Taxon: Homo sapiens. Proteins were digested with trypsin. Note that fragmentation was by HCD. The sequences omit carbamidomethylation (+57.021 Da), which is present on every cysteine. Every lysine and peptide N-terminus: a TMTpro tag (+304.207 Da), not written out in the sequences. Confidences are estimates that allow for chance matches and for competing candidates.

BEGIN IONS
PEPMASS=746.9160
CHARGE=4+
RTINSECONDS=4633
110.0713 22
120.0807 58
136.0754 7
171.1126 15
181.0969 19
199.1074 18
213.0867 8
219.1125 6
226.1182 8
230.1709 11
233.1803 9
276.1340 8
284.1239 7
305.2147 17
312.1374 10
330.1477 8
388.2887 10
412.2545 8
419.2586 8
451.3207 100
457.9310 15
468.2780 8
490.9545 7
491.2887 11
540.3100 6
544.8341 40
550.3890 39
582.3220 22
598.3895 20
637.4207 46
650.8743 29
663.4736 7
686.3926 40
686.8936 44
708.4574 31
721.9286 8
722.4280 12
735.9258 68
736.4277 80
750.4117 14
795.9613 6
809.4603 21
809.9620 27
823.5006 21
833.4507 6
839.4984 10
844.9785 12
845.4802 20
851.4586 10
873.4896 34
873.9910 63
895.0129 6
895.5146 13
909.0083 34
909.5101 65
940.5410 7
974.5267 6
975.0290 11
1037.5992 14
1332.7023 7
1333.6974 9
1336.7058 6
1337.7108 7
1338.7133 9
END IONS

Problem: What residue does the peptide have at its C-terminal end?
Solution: Residue: lysine (K).

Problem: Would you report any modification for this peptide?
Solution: No.

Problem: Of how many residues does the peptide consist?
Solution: Residues: 20.

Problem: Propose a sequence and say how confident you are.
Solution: YSTKPDAVFAGAMPTMASVK
Match probability: 99%
Alternative assignments: -

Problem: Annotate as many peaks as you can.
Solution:
y(1)	451.32
y(2)	550.39
y(3)	637.42
y(4)	708.46
y(5)	839.50
y(6)	940.54
y(7)	1037.60
b(1)	468.28
b(4)++	544.83
b(6)++	650.87
b(7)++	686.39
b(8)++	735.93
b(9)++	809.46
b(10)++	844.98
b(11)++	873.49
b(12)++	909.01
b(13)++	974.53
internal AV	171.11
internal PT-H2O	181.10
internal PT	199.11
internal PD	213.09
internal FA	219.11
internal FAG	276.13
internal PDA	284.12
internal MPT-H2O	312.14
internal MPT	330.15
imm. F	120.08
imm. Y	136.08
cleaved tag	305.21
b(7)++ 13C	686.89
b(8)++ 13C	736.43
b(9)++ 13C	809.96
b(10)++ 13C	845.48
b(11)++ 13C	873.99
b(12)++ 13C	909.51
b(13)++ 13C	975.03